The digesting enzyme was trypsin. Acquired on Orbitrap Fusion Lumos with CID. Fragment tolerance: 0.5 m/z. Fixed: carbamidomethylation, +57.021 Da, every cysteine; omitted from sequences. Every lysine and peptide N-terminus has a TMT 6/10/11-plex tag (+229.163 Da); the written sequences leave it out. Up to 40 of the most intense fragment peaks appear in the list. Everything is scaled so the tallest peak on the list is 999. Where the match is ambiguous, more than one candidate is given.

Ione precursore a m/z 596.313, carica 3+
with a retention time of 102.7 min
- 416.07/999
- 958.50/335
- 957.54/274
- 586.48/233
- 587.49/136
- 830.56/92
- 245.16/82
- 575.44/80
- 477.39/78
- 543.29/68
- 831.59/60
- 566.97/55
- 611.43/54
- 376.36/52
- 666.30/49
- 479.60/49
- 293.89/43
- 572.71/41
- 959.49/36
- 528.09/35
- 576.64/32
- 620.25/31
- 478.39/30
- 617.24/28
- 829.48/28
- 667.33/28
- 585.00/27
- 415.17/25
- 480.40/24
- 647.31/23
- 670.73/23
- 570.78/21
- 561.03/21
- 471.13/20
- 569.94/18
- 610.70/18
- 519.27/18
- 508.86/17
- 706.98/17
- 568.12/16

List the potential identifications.
ECFYQPM[Oxidation]PLK (prob. 99%)

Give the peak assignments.
376.36,y1+
245.16,y2++
586.48,y3+
293.89,y3++
830.56,y5+
416.07,y5++
958.50,y6+
519.27,b2+
666.30,b3+
829.48,b4+
957.54,b5+
667.33,b3+ 13C
831.59,y5+ 13C
959.49,y6+ 13C

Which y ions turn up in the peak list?
y1, y2, y3, y5 and y6.

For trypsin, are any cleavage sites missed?
Zero.